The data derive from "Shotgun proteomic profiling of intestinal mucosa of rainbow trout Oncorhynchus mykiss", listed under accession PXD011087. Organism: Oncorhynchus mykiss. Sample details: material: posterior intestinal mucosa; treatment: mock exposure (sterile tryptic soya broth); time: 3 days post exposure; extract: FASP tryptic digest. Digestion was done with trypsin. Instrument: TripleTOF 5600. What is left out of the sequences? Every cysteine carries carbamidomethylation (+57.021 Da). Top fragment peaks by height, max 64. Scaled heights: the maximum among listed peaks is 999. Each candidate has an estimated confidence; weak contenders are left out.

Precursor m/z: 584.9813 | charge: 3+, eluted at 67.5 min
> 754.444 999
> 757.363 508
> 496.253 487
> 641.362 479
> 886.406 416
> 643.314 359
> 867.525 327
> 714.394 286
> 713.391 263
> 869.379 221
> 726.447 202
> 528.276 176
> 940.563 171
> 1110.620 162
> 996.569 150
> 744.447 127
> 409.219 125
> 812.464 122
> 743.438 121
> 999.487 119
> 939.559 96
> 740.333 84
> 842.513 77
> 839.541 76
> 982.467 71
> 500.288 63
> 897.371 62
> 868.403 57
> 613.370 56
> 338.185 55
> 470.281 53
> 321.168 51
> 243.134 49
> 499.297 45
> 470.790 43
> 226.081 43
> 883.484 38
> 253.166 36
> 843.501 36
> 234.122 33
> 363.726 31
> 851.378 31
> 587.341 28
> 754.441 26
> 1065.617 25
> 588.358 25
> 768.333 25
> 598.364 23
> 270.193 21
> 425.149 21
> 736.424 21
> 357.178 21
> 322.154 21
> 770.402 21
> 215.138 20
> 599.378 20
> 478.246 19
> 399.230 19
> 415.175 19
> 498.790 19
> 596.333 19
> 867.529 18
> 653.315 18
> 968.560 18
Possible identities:
* LREELLLENFSAYR, near certain, 99%
Molecular formula: C79H125N21O24
Theoretical neutral mass: 1751.9206 Da
Intensity explained: 66%
Bond coverage: 11 of 13
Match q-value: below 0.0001
Order taken from the database: L1-R2, Y13-R14
Fragment annotation: 754.444 -> b6, 757.363 -> y6, 496.253 -> y4, 641.362 -> b5, 886.406 -> y7, 643.314 -> y5, 869.379 -> y7-17, 726.447 -> a6, 528.276 -> b4, 1110.620 -> b9, 996.569 -> b8, 409.219 -> y3, 999.487 -> y8, 740.333 -> y6-17, 982.467 -> y8-17, 868.403 -> y7-18, 613.370 -> a5, 338.185 -> y2, 243.134 -> EL internal, 253.166 -> b2-17, 270.193 -> b2, 357.178 -> LEN internal, 215.138 -> EL-28 internal, 478.246 -> y4-18, 399.230 -> b3, 498.790 -> b8^2, 867.529 -> b7